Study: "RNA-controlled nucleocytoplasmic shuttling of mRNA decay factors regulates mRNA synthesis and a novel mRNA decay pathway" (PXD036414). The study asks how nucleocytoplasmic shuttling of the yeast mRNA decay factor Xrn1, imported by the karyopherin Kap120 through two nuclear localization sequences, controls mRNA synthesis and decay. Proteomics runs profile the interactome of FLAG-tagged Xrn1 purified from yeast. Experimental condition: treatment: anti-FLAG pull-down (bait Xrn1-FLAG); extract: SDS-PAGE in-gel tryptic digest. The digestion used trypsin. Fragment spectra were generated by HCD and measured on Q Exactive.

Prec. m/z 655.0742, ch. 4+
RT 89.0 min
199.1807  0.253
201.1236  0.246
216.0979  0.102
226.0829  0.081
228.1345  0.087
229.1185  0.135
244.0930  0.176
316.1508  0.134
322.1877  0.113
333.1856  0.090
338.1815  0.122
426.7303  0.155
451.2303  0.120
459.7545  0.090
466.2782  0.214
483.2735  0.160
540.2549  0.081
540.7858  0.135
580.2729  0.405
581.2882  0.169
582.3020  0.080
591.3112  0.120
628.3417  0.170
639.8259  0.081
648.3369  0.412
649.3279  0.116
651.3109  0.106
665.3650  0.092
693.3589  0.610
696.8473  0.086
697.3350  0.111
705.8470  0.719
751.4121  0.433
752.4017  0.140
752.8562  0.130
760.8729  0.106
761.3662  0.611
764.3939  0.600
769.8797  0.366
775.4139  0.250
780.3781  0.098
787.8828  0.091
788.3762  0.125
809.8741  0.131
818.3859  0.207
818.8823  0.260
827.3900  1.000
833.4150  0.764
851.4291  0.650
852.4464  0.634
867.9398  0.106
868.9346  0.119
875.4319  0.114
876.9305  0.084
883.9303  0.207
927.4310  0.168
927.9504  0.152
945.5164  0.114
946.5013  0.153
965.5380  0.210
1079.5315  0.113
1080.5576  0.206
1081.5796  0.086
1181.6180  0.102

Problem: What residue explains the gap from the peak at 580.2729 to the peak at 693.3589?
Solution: A residue mass of 113.0841, that of leucine or isoleucine (L/I), matches the observed gap of 113.0860.

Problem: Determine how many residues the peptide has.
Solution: The peptide has 23 residues.

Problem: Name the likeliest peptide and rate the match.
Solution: ALHEELASLDQDNTDLTGLDKYR
Estimated confidence: 99%

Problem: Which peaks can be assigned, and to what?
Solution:
int SL: 201.1236
int NT: 216.0979
int LD: 229.1185
int DQ: 244.0930
int SLD: 316.1508
b3: 322.1877
y2: 338.1815
y7^2: 426.7303
b4: 451.2303
y3: 466.2782
y8^2: 483.2735
y9^2: 540.7858
b5: 580.2729
y10-H2O^2: 582.3020
y10^2: 591.3112
y11-NH3^2: 639.8259
y11^2: 648.3369
a6: 665.3650
b6: 693.3589
y12-H2O^2: 696.8473
y12-NH3^2: 697.3350
y12^2: 705.8470
y6: 751.4121
y13-H2O^2: 760.8729
y13-NH3^2: 761.3662
b7: 764.3939
y13^2: 769.8797
y14-H2O^2: 818.3859
y14-NH3^2: 818.8823
y14^2: 827.3900
b8-H2O: 833.4150
b8: 851.4291
y7: 852.4464
y15-NH3^2: 875.4319
y15^2: 883.9303
y16^2: 927.4310
b9-H2O: 946.5013
y8: 965.5380
b10: 1079.5315
y9: 1080.5576
y10: 1181.6180